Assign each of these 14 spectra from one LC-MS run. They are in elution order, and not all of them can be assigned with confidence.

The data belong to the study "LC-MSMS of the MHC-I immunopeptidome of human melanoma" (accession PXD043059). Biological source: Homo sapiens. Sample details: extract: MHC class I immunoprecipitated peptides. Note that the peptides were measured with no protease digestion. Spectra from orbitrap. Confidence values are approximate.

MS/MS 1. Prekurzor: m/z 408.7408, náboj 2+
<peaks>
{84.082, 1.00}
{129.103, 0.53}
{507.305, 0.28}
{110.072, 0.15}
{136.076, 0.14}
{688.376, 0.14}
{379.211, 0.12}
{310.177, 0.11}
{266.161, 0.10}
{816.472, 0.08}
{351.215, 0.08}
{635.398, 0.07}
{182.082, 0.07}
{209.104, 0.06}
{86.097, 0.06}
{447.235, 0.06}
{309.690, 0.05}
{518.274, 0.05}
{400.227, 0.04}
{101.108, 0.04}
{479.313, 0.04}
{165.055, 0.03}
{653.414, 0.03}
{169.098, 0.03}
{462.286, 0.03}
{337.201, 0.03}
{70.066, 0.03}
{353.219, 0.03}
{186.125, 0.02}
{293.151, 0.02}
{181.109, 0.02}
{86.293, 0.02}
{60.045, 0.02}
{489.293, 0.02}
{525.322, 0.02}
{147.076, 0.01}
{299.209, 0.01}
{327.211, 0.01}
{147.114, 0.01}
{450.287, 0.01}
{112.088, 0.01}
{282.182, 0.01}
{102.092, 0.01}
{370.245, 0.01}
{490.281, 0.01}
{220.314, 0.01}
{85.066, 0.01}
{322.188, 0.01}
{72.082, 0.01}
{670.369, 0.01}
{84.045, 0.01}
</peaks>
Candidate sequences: not identified

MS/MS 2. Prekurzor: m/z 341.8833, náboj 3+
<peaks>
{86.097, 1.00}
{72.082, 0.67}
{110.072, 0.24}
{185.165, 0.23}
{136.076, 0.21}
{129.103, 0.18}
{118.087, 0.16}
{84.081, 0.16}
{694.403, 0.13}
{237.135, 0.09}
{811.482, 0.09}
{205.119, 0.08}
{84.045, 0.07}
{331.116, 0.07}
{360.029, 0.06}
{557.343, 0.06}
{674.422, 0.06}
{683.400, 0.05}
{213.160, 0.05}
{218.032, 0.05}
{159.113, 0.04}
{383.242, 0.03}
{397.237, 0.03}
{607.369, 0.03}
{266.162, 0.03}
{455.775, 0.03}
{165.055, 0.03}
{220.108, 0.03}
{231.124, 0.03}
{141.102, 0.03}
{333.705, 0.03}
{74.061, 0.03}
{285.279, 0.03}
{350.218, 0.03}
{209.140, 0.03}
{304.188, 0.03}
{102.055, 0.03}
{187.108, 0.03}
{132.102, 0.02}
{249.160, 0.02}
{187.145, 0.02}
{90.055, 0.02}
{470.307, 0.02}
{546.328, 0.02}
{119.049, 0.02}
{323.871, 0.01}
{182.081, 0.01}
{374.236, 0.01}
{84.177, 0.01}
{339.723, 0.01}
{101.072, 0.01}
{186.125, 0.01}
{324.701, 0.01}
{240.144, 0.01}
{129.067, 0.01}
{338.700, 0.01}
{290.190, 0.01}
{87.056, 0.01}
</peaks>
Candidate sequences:
1. IVHKKNVSV | 98%
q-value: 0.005
Ions assigned:
118.087: y1
205.119: y2
304.188: y3
546.328: y5
674.422: y6
811.482: y7
455.775: y8(2+)
213.160: b2
350.218: b3
187.108: y2-H2O
397.237: y7-H2O(2+)
185.165: a2
209.140: int. VH-CO
237.135: int. VH
266.162: int. HK
470.307: int. KKNV
72.082: Imm-V
84.081: Imm-K-NH3
86.097: Imm-L/I
87.056: Imm-N
110.072: Imm-H

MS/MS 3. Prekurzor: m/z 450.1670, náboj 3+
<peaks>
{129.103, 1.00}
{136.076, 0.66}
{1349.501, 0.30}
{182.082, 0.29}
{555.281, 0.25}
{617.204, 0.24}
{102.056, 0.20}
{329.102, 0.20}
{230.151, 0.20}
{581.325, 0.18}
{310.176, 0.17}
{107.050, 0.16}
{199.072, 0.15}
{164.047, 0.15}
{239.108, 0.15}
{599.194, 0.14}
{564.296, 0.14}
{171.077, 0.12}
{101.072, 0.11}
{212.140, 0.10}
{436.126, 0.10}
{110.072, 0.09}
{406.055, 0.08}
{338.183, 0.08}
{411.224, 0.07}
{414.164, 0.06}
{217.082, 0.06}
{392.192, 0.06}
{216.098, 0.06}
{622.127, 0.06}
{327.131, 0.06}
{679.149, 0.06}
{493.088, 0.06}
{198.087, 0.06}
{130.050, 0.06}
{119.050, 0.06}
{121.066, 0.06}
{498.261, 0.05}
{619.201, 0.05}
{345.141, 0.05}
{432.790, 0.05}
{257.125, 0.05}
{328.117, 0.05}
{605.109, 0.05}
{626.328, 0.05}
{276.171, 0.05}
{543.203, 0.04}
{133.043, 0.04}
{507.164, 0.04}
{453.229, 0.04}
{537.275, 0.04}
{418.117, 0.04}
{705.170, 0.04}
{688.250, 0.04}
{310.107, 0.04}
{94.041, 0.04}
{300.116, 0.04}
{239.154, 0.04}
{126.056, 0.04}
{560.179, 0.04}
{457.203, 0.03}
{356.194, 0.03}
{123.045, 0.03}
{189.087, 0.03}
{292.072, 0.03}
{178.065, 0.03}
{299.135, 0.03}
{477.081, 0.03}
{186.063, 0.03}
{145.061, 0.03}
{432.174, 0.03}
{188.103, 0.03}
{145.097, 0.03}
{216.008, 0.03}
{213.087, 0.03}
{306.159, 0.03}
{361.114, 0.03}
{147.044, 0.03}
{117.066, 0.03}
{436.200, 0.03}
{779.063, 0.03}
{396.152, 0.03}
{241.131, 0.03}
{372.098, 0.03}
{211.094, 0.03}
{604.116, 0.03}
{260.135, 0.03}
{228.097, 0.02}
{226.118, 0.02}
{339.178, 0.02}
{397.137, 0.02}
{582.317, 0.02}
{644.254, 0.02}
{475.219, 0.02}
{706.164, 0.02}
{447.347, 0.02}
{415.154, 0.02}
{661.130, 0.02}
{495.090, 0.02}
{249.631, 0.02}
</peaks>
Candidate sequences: not identified

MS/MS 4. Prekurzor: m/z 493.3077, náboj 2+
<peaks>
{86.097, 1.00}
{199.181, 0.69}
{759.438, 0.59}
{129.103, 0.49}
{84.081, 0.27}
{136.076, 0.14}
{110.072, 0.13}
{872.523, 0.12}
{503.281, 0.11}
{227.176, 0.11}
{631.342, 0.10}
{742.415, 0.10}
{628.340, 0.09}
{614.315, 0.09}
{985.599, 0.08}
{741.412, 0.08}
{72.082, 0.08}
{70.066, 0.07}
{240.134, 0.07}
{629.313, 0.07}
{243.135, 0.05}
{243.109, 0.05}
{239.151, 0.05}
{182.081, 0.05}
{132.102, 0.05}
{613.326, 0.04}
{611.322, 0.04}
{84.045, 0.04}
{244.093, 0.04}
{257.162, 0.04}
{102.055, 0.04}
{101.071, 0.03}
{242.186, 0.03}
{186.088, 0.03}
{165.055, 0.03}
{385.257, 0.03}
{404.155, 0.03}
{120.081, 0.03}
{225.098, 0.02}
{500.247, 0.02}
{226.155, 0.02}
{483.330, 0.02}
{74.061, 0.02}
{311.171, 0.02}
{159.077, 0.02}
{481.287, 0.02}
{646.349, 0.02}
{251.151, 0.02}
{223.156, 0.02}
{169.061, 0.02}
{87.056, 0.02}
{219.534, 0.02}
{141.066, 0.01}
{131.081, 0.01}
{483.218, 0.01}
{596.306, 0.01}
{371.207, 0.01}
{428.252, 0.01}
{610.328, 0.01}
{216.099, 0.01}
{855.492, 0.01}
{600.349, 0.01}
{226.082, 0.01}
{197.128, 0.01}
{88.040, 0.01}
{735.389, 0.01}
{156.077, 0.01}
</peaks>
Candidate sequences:
1. LIKQKNEL | 95%
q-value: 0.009
Ions assigned:
132.102: y1
503.281: y4
631.342: y5
759.438: y6
872.523: y7
227.176: b2
483.330: b4
243.135: y2-H2O
613.326: y5-H2O
614.315: y5-NH3
742.415: y6-NH3
855.492: y7-NH3
428.252: y7-NH3(2+)
199.181: a2
985.599: precursor
216.099: int. NE-CO
226.082: int. NE-H2O
242.186: int. IK
244.093: int. NE
257.162: int. KQ
371.207: int. QKN
385.257: int. KQK
500.247: int. QKNE
84.045: Imm-E-H2O
84.081: Imm-K-NH3
86.097: Imm-L/I
87.056: Imm-N
101.071: Imm-Q
102.055: Imm-E

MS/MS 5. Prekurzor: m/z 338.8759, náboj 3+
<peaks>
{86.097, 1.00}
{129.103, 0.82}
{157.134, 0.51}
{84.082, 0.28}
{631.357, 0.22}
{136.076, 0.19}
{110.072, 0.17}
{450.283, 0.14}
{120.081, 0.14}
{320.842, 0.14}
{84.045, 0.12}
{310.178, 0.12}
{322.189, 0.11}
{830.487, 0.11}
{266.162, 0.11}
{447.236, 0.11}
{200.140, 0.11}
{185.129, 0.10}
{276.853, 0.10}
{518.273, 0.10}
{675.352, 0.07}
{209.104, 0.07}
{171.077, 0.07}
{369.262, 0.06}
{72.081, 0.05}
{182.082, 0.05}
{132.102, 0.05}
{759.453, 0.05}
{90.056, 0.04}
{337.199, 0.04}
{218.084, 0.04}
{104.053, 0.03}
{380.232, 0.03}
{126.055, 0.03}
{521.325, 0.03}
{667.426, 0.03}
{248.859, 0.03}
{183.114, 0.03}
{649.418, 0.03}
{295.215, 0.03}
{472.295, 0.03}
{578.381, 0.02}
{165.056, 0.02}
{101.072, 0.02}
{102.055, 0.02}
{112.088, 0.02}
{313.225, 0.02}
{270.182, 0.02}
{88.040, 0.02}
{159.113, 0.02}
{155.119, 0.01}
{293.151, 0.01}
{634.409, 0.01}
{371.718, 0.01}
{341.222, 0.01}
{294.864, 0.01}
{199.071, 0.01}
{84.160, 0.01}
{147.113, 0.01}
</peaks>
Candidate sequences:
1. ALAKHIYAK | 98%
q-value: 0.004
Ions assigned:
147.113: y1
631.357: y5
759.453: y6
380.232: y6(2+)
830.487: y7
472.295: y8(2+)
185.129: b2
521.325: b5
634.409: b6
129.103: y1-H2O
200.140: y2-H2O
371.718: y6-NH3(2+)
157.134: a2
266.162: int. KH
313.225: int. LAK
337.199: int. AKH
450.283: int. LAKH
84.082: Imm-K-NH3
86.097: Imm-L/I
110.072: Imm-H
136.076: Imm-Y

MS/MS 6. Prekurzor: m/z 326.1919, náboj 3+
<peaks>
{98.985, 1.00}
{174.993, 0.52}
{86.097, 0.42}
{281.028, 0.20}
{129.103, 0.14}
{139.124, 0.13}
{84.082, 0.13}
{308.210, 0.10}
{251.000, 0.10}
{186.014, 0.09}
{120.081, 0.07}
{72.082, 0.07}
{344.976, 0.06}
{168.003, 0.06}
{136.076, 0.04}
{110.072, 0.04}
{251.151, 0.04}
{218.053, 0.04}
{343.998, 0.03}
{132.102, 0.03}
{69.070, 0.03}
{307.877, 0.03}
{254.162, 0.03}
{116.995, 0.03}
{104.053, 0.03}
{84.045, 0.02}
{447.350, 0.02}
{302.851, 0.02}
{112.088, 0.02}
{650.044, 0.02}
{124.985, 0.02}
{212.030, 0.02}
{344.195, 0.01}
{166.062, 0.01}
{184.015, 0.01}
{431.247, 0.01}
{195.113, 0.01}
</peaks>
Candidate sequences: no peptide assigned

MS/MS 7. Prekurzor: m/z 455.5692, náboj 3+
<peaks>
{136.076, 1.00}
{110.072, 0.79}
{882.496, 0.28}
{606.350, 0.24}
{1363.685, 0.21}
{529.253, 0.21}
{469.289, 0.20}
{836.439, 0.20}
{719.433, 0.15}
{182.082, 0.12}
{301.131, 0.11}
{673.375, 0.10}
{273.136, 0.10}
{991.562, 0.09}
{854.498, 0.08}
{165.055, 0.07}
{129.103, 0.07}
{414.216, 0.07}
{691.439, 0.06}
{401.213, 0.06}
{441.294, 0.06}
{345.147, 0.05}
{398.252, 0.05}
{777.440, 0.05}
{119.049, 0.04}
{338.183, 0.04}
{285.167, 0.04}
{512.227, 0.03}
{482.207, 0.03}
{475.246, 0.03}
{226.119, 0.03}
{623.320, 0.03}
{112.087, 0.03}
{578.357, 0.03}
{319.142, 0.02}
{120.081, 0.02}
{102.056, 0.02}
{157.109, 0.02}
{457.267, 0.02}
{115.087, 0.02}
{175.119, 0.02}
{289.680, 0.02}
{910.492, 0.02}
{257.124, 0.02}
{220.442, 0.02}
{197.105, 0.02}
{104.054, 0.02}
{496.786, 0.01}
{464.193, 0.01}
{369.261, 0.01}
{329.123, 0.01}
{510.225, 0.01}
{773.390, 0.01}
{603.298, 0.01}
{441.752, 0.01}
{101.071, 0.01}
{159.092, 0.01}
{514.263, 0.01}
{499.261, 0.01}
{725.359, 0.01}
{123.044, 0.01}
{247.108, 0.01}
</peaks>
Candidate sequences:
1. RAWDGRLGDRY | 90%
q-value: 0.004
Ions assigned:
182.082: y1
338.183: y2
623.320: y5
836.439: y7
529.253: b4
514.263: b9(2+)
247.108: y4-NH3(2+)
512.227: b4-NH3
725.359: b6-NH3
112.087: Imm-R-NH3
136.076: Imm-Y
159.092: Imm-W
Apparently also in the isolation window: RQLAHIYHYY [z=3] - b2 285.167, y2 345.147, b3 398.252, b4 469.289, y3 482.207, b5 606.350, b6 719.433, b7 882.496

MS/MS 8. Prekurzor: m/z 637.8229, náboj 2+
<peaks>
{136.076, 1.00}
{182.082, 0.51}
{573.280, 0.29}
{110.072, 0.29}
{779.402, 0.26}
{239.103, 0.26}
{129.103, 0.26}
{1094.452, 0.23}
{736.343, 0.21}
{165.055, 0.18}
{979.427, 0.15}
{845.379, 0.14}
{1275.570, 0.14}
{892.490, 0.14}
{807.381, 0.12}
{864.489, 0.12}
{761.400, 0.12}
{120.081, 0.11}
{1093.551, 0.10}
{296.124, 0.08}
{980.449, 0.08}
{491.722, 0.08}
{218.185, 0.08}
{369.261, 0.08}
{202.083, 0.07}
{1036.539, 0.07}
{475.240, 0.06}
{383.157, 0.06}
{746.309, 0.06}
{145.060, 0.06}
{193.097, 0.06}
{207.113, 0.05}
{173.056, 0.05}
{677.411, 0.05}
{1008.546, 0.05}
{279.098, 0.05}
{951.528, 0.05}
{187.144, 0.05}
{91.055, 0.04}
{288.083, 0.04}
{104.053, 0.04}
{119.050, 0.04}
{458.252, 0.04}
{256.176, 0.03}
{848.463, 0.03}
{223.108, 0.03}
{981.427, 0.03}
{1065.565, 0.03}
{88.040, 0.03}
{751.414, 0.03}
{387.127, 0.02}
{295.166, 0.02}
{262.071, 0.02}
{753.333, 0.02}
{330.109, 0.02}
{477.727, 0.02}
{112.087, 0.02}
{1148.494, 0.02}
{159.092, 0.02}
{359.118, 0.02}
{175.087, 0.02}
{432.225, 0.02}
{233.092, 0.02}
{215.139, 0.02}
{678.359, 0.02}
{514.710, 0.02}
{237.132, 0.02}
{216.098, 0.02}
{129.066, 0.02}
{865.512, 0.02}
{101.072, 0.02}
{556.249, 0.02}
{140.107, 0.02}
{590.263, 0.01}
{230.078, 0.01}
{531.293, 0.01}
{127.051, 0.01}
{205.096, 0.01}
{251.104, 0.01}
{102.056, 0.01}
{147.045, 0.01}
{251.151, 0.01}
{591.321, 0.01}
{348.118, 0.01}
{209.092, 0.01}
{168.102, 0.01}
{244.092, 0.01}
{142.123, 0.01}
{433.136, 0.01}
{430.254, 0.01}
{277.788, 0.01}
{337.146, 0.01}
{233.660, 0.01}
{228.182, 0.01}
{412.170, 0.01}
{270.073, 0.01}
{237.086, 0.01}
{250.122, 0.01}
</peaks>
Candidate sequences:
1. RVFTSSTISGGY | 98%
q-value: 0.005
Ions assigned:
182.082: y1
239.103: y2
296.124: y3
383.157: y4
256.176: b2
591.321: b5
678.359: b6
779.402: b7
892.490: b8
1036.539: b10
1093.551: b11
753.333: y8-H2O
761.400: b7-H2O
228.182: a2
751.414: a7
864.489: a8
1008.546: a10
1065.565: a11
127.051: int. SG-H2O
145.060: int. SG
187.144: int. TI-CO
202.083: int. SGG
215.139: int. TI
112.087: Imm-R-NH3
120.081: Imm-F
136.076: Imm-Y

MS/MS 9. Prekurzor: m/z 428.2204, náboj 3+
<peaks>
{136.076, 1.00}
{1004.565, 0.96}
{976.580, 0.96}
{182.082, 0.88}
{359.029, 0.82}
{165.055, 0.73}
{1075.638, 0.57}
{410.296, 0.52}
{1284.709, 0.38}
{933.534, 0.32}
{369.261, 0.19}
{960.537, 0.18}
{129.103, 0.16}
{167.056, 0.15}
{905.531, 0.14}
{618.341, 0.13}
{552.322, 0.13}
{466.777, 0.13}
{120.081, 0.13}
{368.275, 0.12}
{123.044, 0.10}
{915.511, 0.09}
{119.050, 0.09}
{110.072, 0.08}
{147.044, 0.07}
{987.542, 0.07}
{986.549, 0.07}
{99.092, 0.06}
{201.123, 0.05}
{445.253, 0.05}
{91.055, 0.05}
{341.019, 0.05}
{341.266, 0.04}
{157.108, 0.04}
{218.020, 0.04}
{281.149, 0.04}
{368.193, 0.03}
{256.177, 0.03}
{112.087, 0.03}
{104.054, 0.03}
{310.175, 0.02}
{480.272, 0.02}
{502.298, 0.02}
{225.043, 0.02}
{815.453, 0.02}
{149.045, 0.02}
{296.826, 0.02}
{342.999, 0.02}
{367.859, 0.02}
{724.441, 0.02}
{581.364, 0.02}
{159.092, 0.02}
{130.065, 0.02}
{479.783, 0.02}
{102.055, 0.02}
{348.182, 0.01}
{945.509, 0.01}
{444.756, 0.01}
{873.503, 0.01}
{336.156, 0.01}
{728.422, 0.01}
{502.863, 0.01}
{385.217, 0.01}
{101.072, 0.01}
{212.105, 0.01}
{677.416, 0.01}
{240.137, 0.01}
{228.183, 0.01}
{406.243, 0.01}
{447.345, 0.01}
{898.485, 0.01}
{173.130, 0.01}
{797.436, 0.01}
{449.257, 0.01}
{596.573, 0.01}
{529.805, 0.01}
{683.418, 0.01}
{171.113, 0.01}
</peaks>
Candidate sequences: none found

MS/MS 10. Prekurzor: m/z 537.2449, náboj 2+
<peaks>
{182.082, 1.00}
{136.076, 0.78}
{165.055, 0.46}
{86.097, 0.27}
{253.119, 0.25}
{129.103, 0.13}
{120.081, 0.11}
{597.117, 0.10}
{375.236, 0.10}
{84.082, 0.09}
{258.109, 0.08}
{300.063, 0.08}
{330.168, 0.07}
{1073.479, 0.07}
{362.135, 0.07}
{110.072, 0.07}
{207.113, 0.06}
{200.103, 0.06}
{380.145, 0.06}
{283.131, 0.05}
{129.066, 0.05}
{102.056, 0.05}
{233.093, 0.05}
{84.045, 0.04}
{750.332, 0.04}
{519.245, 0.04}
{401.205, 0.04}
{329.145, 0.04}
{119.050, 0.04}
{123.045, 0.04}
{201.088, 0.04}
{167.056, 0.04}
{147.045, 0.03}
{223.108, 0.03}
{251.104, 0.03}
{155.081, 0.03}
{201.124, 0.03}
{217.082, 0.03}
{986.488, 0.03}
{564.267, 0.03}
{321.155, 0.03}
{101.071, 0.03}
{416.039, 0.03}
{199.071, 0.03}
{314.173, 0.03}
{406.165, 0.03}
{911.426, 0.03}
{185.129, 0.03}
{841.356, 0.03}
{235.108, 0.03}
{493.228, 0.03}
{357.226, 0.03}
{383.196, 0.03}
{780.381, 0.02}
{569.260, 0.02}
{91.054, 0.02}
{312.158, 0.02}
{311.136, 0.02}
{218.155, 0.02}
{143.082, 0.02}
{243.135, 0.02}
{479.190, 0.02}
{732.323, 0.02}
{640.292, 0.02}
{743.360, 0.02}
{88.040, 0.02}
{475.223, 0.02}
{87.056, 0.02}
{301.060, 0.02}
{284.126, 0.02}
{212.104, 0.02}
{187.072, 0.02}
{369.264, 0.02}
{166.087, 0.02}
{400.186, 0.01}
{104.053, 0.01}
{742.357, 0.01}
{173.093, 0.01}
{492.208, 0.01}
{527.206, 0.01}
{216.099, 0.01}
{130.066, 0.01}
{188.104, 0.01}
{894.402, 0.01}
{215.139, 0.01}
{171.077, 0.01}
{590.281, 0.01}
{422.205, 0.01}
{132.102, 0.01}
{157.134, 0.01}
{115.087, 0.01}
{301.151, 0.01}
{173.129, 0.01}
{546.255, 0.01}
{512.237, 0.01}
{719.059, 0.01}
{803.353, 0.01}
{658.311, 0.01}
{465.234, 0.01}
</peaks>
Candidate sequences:
1. YSELAEGAAY | 98%
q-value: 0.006
Ions assigned:
182.082: y1
253.119: y2
251.104: b2
380.145: b3
493.228: b4
564.267: b5
750.332: b7
235.108: y2-H2O
492.208: y5-H2O
233.093: b2-H2O
362.135: b3-H2O
475.223: b4-H2O
546.255: b5-H2O
732.323: b7-H2O
803.353: b8-H2O
223.108: a2
465.234: a4
1073.479: precursor
101.071: int. GA-CO
115.087: int. AA-CO
129.066: int. GA
143.082: int. AA
157.134: int. LA-CO
173.093: int. AE-CO
185.129: int. LA
187.072: int. EG
199.071: int. SE-H2O
200.103: int. GAA
201.088: int. AE
215.139: int. EL-CO
217.082: int. SE
243.135: int. EL
258.109: int. AEG
312.158: int. SEL-H2O
314.173: int. ELA
329.145: int. AEGA
330.168: int. SEL
401.205: int. SELA
84.045: Imm-E-H2O
86.097: Imm-L/I
102.056: Imm-E
136.076: Imm-Y

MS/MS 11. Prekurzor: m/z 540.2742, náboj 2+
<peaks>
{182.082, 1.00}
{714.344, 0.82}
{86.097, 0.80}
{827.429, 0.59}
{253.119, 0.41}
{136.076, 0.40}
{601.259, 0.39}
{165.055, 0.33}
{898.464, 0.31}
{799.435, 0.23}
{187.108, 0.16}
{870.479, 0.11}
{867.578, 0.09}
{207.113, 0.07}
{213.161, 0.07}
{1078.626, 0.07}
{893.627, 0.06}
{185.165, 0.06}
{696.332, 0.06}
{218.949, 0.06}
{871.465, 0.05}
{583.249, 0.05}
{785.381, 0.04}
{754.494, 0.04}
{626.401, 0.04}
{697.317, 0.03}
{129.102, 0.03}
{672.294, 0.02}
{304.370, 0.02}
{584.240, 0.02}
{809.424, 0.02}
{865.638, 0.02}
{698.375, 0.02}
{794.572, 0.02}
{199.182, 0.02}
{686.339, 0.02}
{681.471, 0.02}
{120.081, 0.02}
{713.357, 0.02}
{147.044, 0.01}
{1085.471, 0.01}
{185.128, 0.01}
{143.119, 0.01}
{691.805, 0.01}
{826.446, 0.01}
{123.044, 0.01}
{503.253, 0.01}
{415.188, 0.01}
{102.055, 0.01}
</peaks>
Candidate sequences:
1. EERADLIAY | 95%
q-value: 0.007
Ions assigned:
182.082: y1
253.119: y2
601.259: b5
714.344: b6
827.429: b7
898.464: b8
583.249: b5-H2O
696.332: b6-H2O
697.317: b6-NH3
809.424: b7-H2O
102.055: a1
799.435: a7
185.128: int. IA
86.097: Imm-L/I
136.076: Imm-Y
Apparently also in the isolation window: VLLKARLVPA [z=2] - y2 187.108, b2 213.161, y6 626.401, y7 754.494, y8 867.578, b8 893.627

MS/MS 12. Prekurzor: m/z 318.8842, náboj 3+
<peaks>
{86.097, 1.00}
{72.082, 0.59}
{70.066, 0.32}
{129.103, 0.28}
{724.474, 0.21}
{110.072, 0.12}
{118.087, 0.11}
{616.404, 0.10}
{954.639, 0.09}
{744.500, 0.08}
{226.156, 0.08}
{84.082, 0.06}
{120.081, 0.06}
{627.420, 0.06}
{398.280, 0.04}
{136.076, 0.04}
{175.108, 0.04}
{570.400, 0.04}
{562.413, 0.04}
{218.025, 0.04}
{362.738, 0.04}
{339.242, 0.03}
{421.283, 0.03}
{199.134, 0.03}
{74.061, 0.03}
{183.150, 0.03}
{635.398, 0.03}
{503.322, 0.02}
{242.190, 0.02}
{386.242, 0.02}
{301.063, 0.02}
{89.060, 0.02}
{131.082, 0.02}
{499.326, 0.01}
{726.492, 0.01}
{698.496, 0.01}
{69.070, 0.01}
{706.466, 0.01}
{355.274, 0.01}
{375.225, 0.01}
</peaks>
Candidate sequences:
1. IPKGKISIV | 50%
2. LPKLKLSGV | 35%
Different peptides fit this precursor.
Ions assigned, taking the likeliest candidate:
118.087: y1
616.404: y6
744.500: y7
421.283: y8(2+)
339.242: b3
724.474: b7
362.738: b7(2+)
726.492: y7-H2O
706.466: b7-H2O
183.150: a2
954.639: precursor
226.156: int. PK
386.242: int. GKIS
70.066: Imm-P
72.082: Imm-V
84.082: Imm-K-NH3
86.097: Imm-L/I

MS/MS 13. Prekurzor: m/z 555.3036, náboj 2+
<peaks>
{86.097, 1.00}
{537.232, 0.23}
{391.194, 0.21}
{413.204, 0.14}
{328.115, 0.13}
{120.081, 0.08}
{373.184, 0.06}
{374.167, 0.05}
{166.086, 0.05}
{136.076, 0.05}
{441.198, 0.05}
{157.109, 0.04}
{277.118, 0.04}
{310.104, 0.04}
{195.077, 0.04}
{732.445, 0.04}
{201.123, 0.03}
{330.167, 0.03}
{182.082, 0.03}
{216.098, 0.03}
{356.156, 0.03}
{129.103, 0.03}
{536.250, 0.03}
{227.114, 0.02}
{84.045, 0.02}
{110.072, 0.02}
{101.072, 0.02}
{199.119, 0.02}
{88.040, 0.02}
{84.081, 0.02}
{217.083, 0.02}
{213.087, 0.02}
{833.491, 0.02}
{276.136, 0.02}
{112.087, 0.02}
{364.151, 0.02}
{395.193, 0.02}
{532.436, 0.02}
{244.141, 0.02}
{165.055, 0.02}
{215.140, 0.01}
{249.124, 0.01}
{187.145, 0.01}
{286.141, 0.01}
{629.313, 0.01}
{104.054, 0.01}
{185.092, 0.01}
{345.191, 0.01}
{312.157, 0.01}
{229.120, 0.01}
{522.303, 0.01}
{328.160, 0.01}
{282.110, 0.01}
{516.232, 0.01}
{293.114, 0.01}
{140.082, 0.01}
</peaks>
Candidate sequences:
1. FETPILARY | 30%
2. anything else | 70%
Ions assigned:
182.082: y1
522.303: y4
732.445: y6
833.491: y7
277.118: b2
249.124: a2
84.045: Imm-E-H2O
86.097: Imm-L/I
112.087: Imm-R-NH3
120.081: Imm-F
136.076: Imm-Y

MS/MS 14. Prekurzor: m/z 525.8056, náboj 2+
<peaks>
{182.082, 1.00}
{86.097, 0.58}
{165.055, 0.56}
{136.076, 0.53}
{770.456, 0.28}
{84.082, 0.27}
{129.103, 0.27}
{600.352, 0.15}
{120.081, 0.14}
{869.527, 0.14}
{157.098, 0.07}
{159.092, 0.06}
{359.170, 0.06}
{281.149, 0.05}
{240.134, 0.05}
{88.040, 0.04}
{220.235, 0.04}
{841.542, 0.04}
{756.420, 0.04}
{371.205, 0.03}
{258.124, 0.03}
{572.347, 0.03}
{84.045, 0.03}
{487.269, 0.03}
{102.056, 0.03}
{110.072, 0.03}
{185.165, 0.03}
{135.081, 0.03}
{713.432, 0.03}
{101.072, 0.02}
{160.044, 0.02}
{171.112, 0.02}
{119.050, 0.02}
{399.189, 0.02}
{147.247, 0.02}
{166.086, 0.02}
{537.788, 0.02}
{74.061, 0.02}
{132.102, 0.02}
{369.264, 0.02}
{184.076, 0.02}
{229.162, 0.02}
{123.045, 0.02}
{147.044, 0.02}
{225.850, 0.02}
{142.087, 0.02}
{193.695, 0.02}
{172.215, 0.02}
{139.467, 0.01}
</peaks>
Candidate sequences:
1. KTAWILGVY | 90%
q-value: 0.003
Ions assigned:
182.082: y1
281.149: y2
487.269: b4
600.352: b5
713.432: b6
770.456: b7
869.527: b8
129.103: int. GV-CO
157.098: int. GV
171.112: int. LG
258.124: int. AW
359.170: int. TAW
74.061: Imm-T
84.082: Imm-K-NH3
86.097: Imm-L/I
136.076: Imm-Y
159.092: Imm-W